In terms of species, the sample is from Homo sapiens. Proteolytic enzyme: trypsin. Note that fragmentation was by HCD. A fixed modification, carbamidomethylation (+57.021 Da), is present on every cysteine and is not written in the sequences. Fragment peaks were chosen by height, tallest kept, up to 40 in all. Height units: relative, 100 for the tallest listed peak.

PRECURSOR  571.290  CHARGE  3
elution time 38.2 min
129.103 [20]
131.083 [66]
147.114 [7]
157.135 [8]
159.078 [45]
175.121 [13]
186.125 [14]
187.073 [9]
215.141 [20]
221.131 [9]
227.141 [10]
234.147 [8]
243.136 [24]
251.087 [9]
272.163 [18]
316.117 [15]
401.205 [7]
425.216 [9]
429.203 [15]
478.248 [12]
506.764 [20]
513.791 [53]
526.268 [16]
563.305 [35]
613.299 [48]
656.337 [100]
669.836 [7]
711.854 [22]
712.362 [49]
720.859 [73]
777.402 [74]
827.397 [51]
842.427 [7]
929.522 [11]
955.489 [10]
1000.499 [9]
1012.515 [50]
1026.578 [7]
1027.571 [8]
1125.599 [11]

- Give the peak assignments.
  - a2, 131.083
- b2, 159.078
- y1, 175.121
- internal GK, 186.125
- internal EG, 187.073
- internal LE-CO, 215.141
- internal LE, 243.136
- b3, 272.163
- internal EGE, 316.117
- b4, 401.205
- y3, 425.216
- internal LEGE, 429.203
- y8++, 478.248
- y9++, 506.764
- y4, 526.268
- y10++, 563.305
- y5, 613.299
- y12++, 656.337
- y13-H2O++, 711.854
- y6, 712.362
- y13++, 720.859
- y14++, 777.402
- y7, 827.397
- y8, 955.489
- b10, 1000.499
- y9, 1012.515
- y10, 1125.599

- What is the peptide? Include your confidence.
  #1 SALEGEIGKDVSTSYR	99%

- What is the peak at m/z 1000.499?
  The ion at m/z 1000.499 is b10, corresponding to the first 10 residues (SALEGEIGKD), charge 1+.